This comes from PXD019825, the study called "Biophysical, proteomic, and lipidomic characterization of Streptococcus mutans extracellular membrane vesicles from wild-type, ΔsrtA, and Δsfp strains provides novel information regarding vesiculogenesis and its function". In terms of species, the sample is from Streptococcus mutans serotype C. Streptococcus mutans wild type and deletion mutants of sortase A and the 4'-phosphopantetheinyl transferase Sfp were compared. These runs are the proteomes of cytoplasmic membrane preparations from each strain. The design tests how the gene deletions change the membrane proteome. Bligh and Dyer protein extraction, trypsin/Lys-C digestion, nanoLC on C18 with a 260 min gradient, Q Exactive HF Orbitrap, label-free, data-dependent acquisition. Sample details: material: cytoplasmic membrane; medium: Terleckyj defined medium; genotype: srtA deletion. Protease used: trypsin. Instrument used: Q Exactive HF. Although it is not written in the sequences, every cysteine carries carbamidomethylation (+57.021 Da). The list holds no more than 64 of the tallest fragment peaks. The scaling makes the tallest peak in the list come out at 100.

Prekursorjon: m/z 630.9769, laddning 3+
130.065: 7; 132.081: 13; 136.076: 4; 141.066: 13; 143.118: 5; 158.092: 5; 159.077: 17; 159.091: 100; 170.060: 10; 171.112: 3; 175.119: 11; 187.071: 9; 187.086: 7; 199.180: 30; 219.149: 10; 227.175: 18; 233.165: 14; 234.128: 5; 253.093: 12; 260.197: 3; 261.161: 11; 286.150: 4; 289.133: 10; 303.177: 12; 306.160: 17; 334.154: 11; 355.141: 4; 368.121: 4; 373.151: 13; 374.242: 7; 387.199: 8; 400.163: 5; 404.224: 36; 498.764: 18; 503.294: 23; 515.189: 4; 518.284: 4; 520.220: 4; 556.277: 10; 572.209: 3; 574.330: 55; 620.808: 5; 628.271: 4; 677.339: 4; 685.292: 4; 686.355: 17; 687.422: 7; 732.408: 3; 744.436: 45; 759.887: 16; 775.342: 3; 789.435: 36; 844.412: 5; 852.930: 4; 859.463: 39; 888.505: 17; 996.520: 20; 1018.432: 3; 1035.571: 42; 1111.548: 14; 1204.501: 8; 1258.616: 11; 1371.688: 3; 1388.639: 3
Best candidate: GEWFLFDHN(deam)GIAVTGAR (confidence 0.99)
Modifications: deamidation on N9; Calculated monoisotopic mass: 1889.9060 Da; Precursor error: +1.5 ppm; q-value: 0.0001; Order not fixed by the main ion series: G1-E2, G15-A16
Ions assigned:
143.118,int GI-CO
158.092,y1-NH3
159.077,a2
159.091,imm W
171.112,int GI
175.119,y1
187.071,b2
233.165,int FL-CO
253.093,int DH
261.161,int FL
286.150,y3-NH3
303.177,y3
306.160,int WF-CO
334.154,int WF
355.141,b3-H2O
368.121,int DHN(deam)
373.151,b3
387.199,y4-NH3
400.163,int FDH
404.224,y4
498.764,y10++
503.294,y5
515.189,int FDHN(deam)
520.220,b4
556.277,y11++
574.330,y6
620.808,y12-H2O++
686.355,y13++
687.422,y7
744.436,y8
759.887,y14++
844.412,y15-NH3++
852.930,y15++
859.463,y9
996.520,y10
1111.548,y11
1204.501,b10
1258.616,y12
1371.688,y13
1388.639,b12